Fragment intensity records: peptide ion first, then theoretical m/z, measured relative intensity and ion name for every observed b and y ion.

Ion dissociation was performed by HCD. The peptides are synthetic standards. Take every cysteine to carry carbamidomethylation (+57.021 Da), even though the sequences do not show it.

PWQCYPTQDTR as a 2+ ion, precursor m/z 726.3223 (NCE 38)
276.167: 100.0 y2
717.353: 69.7 y6
284.139: 56.3 b2
1040.447: 45.0 y8
1168.505: 33.9 y9
880.416: 29.6 y7
175.119: 24.8 y1
412.198: 17.9 b3
1354.584: 8.5 y10
391.194: 5.2 y3
620.300: 5.1 y5
572.229: 4.6 b4
519.252: 4.4 y4
359.180: 2.9 y6++

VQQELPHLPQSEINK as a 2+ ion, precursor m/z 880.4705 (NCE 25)
1162.621: 100.0 y10
815.426: 52.2 y7
945.515: 30.8 b8
598.320: 22.9 b5
485.235: 22.5 b4
766.907: 18.6 y13++
261.156: 13.4 y2
228.134: 12.5 b2
928.510: 12.1 y8
1275.706: 11.4 y11
1499.785: 11.2 b13
1386.701: 9.5 b12
832.431: 9.4 b7
1532.807: 8.4 y13
1404.748: 7.1 y12
356.193: 7.0 b3
693.854: 6.9 b12++
374.240: 6.8 y3
1065.569: 5.9 y9
830.936: 5.5 y14++
807.418: 4.6 b14++
590.314: 4.2 y5
581.814: 4.1 y10++
1170.627: 3.2 b10
147.113: 3.0 y1
638.356: 2.9 y11++
750.396: 2.7 b13++
702.878: 2.3 y12++
1613.828: 2.3 b14
503.282: 1.9 y4
695.372: 1.4 b6

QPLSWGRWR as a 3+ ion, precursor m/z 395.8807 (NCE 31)
424.220: 100.0 y6++
480.762: 78.6 y7++
380.704: 24.9 y5++
175.119: 20.2 y1
529.288: 14.5 y8++
287.664: 13.1 y4++
361.198: 9.6 y2
506.262: 2.5 b8++
847.432: 2.1 y6
226.119: 1.4 b2

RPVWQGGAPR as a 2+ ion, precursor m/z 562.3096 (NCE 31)
967.511: 100.0 y9
852.448: 52.2 b8
175.119: 27.5 y1
771.390: 16.8 y7
484.259: 14.2 y9++
870.458: 13.7 y8
272.172: 7.9 y2
585.310: 7.8 y6
949.500: 6.7 b9
781.410: 6.7 b7
457.252: 5.4 y5
386.198: 3.7 y7++

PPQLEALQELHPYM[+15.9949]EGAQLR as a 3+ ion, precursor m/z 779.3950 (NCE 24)
628.835: 100.0 b11++
1080.514: 73.7 y9
540.761: 59.6 y9++
665.832: 40.9 y11++
1081.533: 35.7 b19++
1007.507: 30.5 y17++
1119.604: 30.3 b10
175.119: 26.6 y1
1006.520: 23.7 b9
609.290: 23.5 y10++
1256.663: 14.2 b11
950.965: 13.9 y16++
886.443: 13.6 y15++
565.298: 11.6 b5
749.419: 10.8 b7
436.255: 10.5 b4
544.320: 10.5 y5
323.171: 9.5 b3
794.383: 8.7 y13++
820.398: 7.7 y7
673.363: 7.6 y6
730.354: 7.3 y12++
1071.536: 6.8 y18++
850.925: 6.8 y14++
1120.062: 6.6 y19++
896.932: 6.4 b15++
1217.573: 5.8 y10
983.461: 5.7 y8
636.335: 5.3 b6
877.478: 5.3 b8
677.362: 4.8 b12++
288.203: 3.8 y2

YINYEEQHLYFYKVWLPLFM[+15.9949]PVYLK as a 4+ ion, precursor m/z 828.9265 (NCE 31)
1123.622: 100.0 y9
277.155: 53.5 b2
562.315: 39.8 y9++
619.381: 37.9 y5
913.485: 23.1 y7
391.198: 18.8 b3
1077.464: 15.1 b8
1422.785: 12.9 y11
1236.706: 11.5 y10
423.260: 11.0 y3
1012.850: 10.7 y23+++
766.417: 10.1 y6
260.197: 7.6 y2
147.113: 6.7 y1
1026.569: 6.1 y8
1521.854: 4.6 y12
1190.548: 4.5 b9
1500.679: 4.4 b11
1062.076: 4.4 y16++
618.857: 4.3 y10++
825.478: 3.1 y13++
1353.611: 3.0 b10
310.194: 2.8 y5++
920.482: 2.8 y21+++
683.304: 2.7 b5
554.261: 2.7 b4
1663.743: 2.6 b12
1050.545: 2.6 y24+++
945.957: 2.6 b14++
1095.538: 2.5 b16++
457.246: 2.4 y7++
1187.147: 2.4 y18++
1380.219: 2.3 y21++
383.712: 2.0 y6++

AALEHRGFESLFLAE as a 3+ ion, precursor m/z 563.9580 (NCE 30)
679.846: 100.0 b12++
606.312: 87.6 b11++
148.060: 85.6 y1
219.098: 50.2 y2
549.770: 44.6 b10++
736.388: 22.5 b13++
506.254: 10.0 b9++
1211.617: 7.8 b11
771.907: 5.8 b14++
1358.685: 5.5 b12
256.166: 2.2 b3
332.182: 2.2 y3
1011.501: 1.7 b9
385.208: 1.4 b4
1098.533: 1.4 b10
441.733: 1.3 b8++
143.081: 1.2 b2
882.458: 1.2 b8
678.368: 1.1 b6
522.267: 1.0 b5
1012.499: 0.8 y9
735.390: 0.4 b7

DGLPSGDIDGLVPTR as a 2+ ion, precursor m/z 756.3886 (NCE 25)
613.822: 100.0 y12++
373.219: 16.2 y3
1226.638: 11.3 y12
286.140: 4.9 b3
757.420: 4.2 y7
472.288: 4.1 y4
642.393: 3.2 y6
1129.585: 3.0 y11
1042.553: 2.8 y10
670.364: 2.8 y13++
1139.558: 2.4 b12
870.504: 2.0 y8
470.225: 1.7 b5
755.357: 1.6 b8
985.531: 1.1 y9
1040.490: 1.1 b11
173.056: 0.8 b2
383.193: 0.7 b4
175.119: 0.6 y1
642.273: 0.6 b7
585.372: 0.5 y5
527.246: 0.3 b6
927.405: 0.3 b10
276.167: 0.2 y2
698.875: 0.1 y14++
565.296: 0.1 y11++

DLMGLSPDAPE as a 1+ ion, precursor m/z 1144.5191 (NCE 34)
245.113: 100.0 y2
528.230: 39.8 y5
417.180: 31.3 b4
316.150: 24.1 y3
229.118: 12.7 b2
615.262: 10.0 y6
530.264: 9.6 b5
617.296: 8.9 b6
360.159: 4.5 b3
900.413: 3.1 b9
148.060: 2.0 y1

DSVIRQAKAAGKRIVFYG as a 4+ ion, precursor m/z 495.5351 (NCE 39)
239.103: 100.0 y2
485.277: 90.1 b9++
203.066: 82.0 b2
770.416: 63.2 b7
531.990: 58.6 b15+++
581.013: 49.5 b16+++
571.320: 46.4 b5
699.378: 44.5 b6
797.481: 40.6 b15++
691.405: 36.1 b13++
461.272: 33.9 b13+++
898.510: 33.8 b8
302.135: 32.0 b3
747.947: 27.5 b14++
498.967: 24.5 b14+++
613.354: 15.6 b12++
520.796: 14.2 b10++

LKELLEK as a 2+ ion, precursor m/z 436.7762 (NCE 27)
631.366: 100.0 y5
759.461: 42.2 y6
380.234: 40.5 y6++
147.113: 16.1 y1
242.186: 15.4 b2
502.324: 14.1 y4
276.155: 11.7 y2
389.239: 11.3 y3
371.229: 8.9 b3
484.313: 5.2 b4
726.440: 4.8 b6
597.397: 3.7 b5

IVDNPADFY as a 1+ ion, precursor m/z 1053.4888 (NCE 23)
612.266: 100.0 y5
872.415: 71.0 b8
725.346: 62.2 b7
610.320: 21.1 b6
442.230: 15.0 b4
726.309: 12.4 y6
539.282: 5.7 b5
841.336: 4.9 y7
213.160: 2.1 b2
329.150: 1.8 y2
328.187: 1.2 b3
940.405: 1.0 y8
444.177: 0.9 y3
515.214: 0.2 y4
182.081: 0.1 y1